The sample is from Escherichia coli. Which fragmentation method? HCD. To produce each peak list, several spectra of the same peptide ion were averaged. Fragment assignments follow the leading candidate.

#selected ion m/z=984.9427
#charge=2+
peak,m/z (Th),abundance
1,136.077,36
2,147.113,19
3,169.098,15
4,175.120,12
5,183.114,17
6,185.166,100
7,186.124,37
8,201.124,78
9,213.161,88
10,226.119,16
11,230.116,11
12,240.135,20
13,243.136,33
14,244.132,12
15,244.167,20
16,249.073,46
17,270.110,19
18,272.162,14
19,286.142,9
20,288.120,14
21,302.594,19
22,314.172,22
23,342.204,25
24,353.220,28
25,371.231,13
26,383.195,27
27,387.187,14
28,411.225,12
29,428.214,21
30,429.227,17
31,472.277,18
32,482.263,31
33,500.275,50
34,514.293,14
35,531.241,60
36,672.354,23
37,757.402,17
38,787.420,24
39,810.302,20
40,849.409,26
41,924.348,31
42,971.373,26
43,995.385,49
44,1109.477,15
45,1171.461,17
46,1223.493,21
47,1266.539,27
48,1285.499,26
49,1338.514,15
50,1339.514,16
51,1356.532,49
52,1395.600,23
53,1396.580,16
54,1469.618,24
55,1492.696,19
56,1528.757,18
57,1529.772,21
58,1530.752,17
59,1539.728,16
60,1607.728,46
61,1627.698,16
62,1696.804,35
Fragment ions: 185.166 = a(2), 213.161 = b(2), 249.073 = y(2), 270.110 = internal-ESA-18, 272.162 = internal-SAI, 288.120 = internal-ESA, 342.204 = b(3), 411.225 = b(4)-18, 472.277 = a(5), 482.263 = b(5)-18, 500.275 = b(5), 971.373 = y(9), 1171.461 = y(11), 1285.499 = y(12), 1338.514 = y(13)-18, 1339.514 = y(13)-17, 1356.532 = y(13), 1469.618 = y(14), 1492.696 = b(15), 1607.728 = b(16), 1627.698 = y(16)
Assignment: VLESAIANAEHNDGADIDD
Confidence: confident
Other contenders: none close
Calculated monoisotopic mass: 1967.8708 Da; Matched intensity: 41%; Protein: Large ribosomal subunit protein uL22 (rplV, P61175); Position in protein: 50-68; Order taken from the database: V1-L2, S4-A5, A9-E10, H11-A15